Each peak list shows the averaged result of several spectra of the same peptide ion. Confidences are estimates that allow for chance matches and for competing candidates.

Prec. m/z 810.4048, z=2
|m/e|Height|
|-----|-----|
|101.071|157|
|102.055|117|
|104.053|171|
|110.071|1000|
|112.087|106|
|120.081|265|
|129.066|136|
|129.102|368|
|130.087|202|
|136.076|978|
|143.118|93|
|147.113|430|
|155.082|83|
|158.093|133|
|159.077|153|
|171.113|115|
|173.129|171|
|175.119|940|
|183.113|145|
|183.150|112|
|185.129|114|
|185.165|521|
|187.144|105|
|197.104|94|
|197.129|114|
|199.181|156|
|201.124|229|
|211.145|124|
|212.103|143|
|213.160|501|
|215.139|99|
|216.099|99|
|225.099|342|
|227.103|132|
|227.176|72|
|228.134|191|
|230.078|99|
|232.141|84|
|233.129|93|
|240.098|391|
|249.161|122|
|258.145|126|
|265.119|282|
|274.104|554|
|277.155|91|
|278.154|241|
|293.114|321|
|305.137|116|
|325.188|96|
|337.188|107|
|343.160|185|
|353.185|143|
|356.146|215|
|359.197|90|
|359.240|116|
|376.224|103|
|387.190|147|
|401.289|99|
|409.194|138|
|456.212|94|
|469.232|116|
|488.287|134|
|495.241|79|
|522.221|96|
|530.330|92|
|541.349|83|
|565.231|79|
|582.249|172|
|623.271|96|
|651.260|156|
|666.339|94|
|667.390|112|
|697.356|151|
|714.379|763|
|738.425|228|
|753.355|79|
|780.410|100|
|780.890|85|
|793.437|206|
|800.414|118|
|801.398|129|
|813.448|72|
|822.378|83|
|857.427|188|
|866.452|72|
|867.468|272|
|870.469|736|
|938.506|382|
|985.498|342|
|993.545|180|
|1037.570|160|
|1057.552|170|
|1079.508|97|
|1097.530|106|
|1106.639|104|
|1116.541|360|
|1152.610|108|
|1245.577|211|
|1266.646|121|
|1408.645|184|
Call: Q(-17.03)QLN(+0.98)DVAEAHELLR
Estimated confidence: 0.99
PTMs: cyclisation to pyroglutamate on Q1 and deamidation on N4; Monoisotopic mass: 1618.7951 Da; Cleavages seen: 11 of 13; Residues the ladder does not order: Q1-Q2
Identified fragments: 175.119 -> y1 +R, 401.289 -> y3 +LL, 530.330 -> y4 +E, 667.390 -> y5 +H, 738.425 -> y6 +A, 867.468 -> y7 +E, 938.506 -> y8 +A, 1037.570 -> y9 +V, 1152.610 -> y10 +D, 240.098 -> b2 +Q(-17.03)Q, 353.185 -> b3 +L, 158.093 -> y1-NH3, 565.231 -> b5-H2O, 212.103 -> a2, 325.188 -> a3, 801.398 -> p-H2O^2, 101.071 -> imm(Q), 102.055 -> imm(E), 110.071 -> imm(H), 112.087 -> imm(R-NH3)

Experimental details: The sample was prepared from Escherichia coli. The peptide ions were fragmented by HCD.